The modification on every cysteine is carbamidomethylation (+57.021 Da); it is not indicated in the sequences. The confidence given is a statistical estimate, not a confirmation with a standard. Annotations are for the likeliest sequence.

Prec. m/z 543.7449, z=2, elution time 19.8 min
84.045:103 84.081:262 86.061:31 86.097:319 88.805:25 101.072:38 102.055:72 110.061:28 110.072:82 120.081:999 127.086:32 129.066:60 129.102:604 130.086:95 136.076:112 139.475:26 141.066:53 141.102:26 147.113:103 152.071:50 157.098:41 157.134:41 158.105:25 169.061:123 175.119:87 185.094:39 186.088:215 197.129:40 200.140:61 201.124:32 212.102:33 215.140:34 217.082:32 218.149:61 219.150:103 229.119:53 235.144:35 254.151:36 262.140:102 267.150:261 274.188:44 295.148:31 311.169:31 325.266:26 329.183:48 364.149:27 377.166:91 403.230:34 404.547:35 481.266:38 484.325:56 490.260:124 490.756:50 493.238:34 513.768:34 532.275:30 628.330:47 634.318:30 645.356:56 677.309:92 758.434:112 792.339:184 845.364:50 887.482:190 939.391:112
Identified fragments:
mz,ion
120.081,immonium F
129.102,y1-H2O
84.081,immonium K-NH3
267.150,a2
792.339,y7
147.113,y1
262.140,y2
130.086,y1-NH3
677.309,y6
377.166,y3
295.148,b2
Matches:
- FFDNSVDDK, high, 90%
Formula: C48H67N11O18; Calculated monoisotopic mass: 1085.4666 Da; Explained intensity: 46%; Cleavages seen: 5 of 8; Protein: Ion-translocating oxidoreductase complex subunit E (rnfE, B0MDM8); Protein positions: 225-233; Observed mass: 1085.475 Da

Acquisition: Organisms in this study: Anaerostipes caccae and Pseudoramibacter alactolyticus. Recorded for this sample: material: cells; time: mid-exponential phase. The proteins were cleaved with trypsin. Instrument: Q Exactive (fragmentation by HCD).